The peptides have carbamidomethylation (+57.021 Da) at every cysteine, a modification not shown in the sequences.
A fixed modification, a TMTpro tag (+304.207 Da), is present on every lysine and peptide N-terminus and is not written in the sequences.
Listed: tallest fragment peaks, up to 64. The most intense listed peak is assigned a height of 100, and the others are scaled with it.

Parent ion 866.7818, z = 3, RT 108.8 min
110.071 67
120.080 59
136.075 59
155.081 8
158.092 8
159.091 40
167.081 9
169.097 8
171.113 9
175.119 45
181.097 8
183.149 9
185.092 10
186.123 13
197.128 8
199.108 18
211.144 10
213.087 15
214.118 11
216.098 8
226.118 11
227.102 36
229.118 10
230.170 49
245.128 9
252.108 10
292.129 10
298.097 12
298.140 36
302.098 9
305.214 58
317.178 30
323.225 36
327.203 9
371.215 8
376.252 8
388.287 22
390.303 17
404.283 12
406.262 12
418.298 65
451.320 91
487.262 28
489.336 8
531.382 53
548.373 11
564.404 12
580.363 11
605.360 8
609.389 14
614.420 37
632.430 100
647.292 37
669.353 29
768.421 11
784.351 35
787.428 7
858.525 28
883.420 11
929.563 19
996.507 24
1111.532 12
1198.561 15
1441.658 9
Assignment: LLTPEAVEGWSDLVHCPSQR (prob. 99%)
Modified residues: only the fixed ones
Calculated mass: 2597.3233 Da
Matched intensity: 58%
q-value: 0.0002
Protein match: Divergent protein kinase domain 2A (Dipk2a, Q3USZ8)
Protein's organism: Mus musculus
Stretches of unproven order: P4-E5, V7-E8, G9-W10, P17-Q19
Ion assignments: 632.430: b3, 110.071: Imm-H, 418.298: b1, 305.214: cleaved tag, 531.382: b2, 175.119: y1, 159.091: Imm-W, 647.292: y5, 614.420: b3-H2O, 298.140: int. PEA, 227.102: int. PE, 784.351: y6, 858.525: b5, 487.262: y4, 996.507: y8, 929.563: b6, 199.108: int. TP, 390.303: a1, 1198.561: y10, 298.097: int. HC, 1111.532: y9, 883.420: y7, 229.118: int. VE, 185.092: int. PS, 1441.658: y12, 167.081: int. PS-H2O, 171.113: int. AV, 181.097: int. TP-H2O, 158.092: y1-NH3, 216.098: int. SQ

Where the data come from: Biological source: Mus musculus. The sample: material: chondrocytes; extract: total protein (unenriched); fraction: 07. Proteolysis was carried out with trypsin. Instrument of acquisition: Orbitrap Fusion Lumos.